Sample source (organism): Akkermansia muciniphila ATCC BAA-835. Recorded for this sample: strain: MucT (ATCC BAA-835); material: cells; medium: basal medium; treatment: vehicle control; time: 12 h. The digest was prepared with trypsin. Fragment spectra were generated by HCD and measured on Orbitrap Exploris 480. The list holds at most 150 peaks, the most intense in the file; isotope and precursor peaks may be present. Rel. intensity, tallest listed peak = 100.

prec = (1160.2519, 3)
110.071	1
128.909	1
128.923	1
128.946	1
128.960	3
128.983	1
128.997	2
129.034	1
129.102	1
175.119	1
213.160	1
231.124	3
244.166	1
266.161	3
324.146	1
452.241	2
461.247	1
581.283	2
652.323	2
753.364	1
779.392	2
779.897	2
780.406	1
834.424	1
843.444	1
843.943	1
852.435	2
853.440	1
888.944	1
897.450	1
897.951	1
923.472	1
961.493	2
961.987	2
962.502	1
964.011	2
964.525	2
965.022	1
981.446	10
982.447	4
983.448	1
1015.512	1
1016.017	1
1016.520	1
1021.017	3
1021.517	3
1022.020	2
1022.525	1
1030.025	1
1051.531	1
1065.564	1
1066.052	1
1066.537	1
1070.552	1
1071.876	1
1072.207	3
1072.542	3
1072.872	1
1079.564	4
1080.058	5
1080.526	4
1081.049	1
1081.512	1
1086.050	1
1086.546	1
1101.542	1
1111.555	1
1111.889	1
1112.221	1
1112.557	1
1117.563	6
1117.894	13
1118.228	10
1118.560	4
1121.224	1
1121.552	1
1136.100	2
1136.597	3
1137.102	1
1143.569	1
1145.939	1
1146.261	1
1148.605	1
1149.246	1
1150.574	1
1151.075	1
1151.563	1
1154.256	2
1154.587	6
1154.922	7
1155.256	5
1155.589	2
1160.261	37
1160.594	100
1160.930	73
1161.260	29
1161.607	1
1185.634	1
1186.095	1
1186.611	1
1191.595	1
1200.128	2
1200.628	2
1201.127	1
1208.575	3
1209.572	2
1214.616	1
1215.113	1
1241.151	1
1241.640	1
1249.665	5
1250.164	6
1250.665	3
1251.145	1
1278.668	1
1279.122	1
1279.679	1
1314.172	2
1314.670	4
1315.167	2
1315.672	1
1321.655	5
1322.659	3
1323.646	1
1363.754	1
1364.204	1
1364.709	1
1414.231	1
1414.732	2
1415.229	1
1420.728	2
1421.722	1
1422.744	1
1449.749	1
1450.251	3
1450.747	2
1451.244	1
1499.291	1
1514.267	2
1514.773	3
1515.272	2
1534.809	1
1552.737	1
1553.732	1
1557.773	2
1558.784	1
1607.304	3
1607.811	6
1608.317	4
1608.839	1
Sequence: KHWEATVAQKEEDLQKHVLQVPMYEQASR (prob. 90%)
Mods: none
Elemental formula: C153H240N44O47S
Theoretical neutral mass: 3477.7463 Da
Mass error: -3.6 ppm
Bond coverage: 21 of 28
From protein: Capsular exopolysaccharide family (Amuc_1413, B2UKW3)
Position in protein: 347-375
Species: Akkermansia muciniphila
Order not fixed by the main ion series: E12-D13, L14-Q15, P22-E25, Q26-S28
Fragment assignments: imm. H 110.071; y1 175.119; VL internal 213.160; y4++ 231.124; b2 266.161; HW internal 324.146; b3 452.241; y4 461.247; b4 581.283; b5 652.323; b6 753.364; y13++ 779.392; y13++ M+1 779.897; b7-H2O 834.424; y14++ 843.444; y14++ M+1 843.943; b7 852.435; b7 M+1 853.440; b15-NH3++ 888.944; b15++ 897.450; b15++ M+1 897.951; b8 923.472; b16++ 961.493; b16++ M+1 961.987; y16++ 964.011; y8 981.446; y8 M+1 982.447; y8 M+2 983.448; b17-H2O++ 1021.017; b17-H2O++ M+1 1021.517; b17-H2O++ M+2 1022.020; b17-H2O++ M+3 1022.525; b17++ 1030.025; b9 1051.531; b18-H2O++ 1070.552; y27+++ 1071.876; y27+++ M+1 1072.207; y27+++ M+2 1072.542; y27+++ M+3 1072.872; b18++ 1079.564; b18++ M+1 1080.058; y9 1080.526; y18++ 1086.050; y18++ M+1 1086.546; y28+++ 1117.563; y28+++ M+1 1117.894; y28+++ M+2 1118.228; y28+++ M+3 1118.560; b19++ 1136.100; b19++ M+1 1136.597; b19++ M+2 1137.102; y19++ 1150.574; y19++ M+1 1151.075; precursor-H2O+++ 1154.256; precursor-NH3+++ 1154.587; precursor-NH3+++ M+1 1154.922; precursor-NH3+++ M+2 1155.256; precursor-NH3+++ M+3 1155.589; precursor+++ 1160.261; precursor+++ M+1 1160.594; precursor+++ M+2 1160.930; precursor+++ M+3 1161.260; b20++ 1200.128; b20++ M+1 1200.628; b20++ M+2 1201.127; y10 1208.575; y10 M+1 1209.572; y20++ 1214.616; y20++ M+1 1215.113; b21-NH3++ 1241.151; b21++ 1249.665; b21++ M+1 1250.164; b21++ M+2 1250.665; y22++ 1314.172; y22++ M+1 1314.670; y22++ M+2 1315.167; y22++ M+3 1315.672; y11 1321.655; y11 M+1 1322.659; y24++ 1414.231; y24++ M+1 1414.732; y24++ M+2 1415.229; y12 1420.728; y12 M+1 1421.722; y25++ 1449.749; y25++ M+1 1450.251; y25++ M+2 1450.747; y25++ M+3 1451.244; y26++ 1514.267; y26++ M+1 1514.773; y26++ M+2 1515.272; b13 1552.737; b13 M+1 1553.732; y13 1557.773; y13 M+1 1558.784; y27++ 1607.304; y27++ M+1 1607.811; y27++ M+2 1608.317